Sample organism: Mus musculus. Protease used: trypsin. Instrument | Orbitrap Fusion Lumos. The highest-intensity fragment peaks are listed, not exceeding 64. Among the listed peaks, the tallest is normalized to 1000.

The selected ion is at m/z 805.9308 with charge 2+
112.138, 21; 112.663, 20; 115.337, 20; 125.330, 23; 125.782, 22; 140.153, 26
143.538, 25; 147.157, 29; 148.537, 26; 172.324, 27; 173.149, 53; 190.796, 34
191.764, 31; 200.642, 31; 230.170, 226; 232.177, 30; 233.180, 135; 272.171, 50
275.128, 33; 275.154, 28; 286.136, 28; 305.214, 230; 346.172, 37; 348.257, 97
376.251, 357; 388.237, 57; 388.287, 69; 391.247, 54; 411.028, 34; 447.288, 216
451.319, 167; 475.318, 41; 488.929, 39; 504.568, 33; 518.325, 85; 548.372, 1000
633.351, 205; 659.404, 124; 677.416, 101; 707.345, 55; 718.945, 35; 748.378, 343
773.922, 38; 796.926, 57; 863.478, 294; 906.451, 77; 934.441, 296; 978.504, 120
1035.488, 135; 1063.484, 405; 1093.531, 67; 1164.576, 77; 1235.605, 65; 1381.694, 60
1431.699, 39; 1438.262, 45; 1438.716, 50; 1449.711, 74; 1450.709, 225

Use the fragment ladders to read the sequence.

The precursor, m/z 805.9308 with charge state 2+, has neutral mass 1609.847 Da.

y-ion ladder, read starting at the C-terminus, from H2O plus a proton (19.018):
y1 451.319: +432.301 = K(+304.21)
y2 548.372: +97.053 = P
y3 677.416: +129.044 = E
y? 863.478: +186.062 = possibly W, or A + D, or E + G (order not shown)
y? 978.504: +115.026 = D
y? 1093.531: +115.027 = D
y? 1164.576: +71.045 = A
y? 1235.605: +71.029 = A
Last y ion to MH+: 375.25 = A with the terminal +304.21

b ladder (N-terminus first), start = proton (1.007):
b1 376.251: +375.244 = A with the terminal +304.21
b2 447.288: +71.037 = A
b3 518.325: +71.037 = A
b4 633.351: +115.026 = D
b5 748.378: +115.027 = D
b? 934.441: +186.063 = possibly W, or A + D, or E + G (order not shown)
b? 1063.484: +129.043 = E
Remainder from the last b ion to MH+ minus water: 529.36 = possibly K(+304.21) + P (order not shown)

These steps get as far as (tmtpro)-AAADD<gap 186.063>EPK(tmtpro), leaving the gaps open.

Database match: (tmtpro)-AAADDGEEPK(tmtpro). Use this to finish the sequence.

186.063 Da is GE, whose residues add up to 186.064.
Total: 1609.844 Da calculated, 1609.847 Da from the precursor.

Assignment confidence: secure, 99%
Assignments: 305.214 tag ion, 348.257 a1, 376.251 b1, 447.288 b2, 451.319 y1, 518.325 b3, 548.372 y2, 633.351 b4, 659.404 y3-H2O, 677.416 y3, 748.378 b5, 796.926 p-H2O 2+, 863.478 y5, 906.451 a7, 934.441 b7, 978.504 y6, 1035.488 a8, 1063.484 b8, 1093.531 y7, 1164.576 y8, 1235.605 y9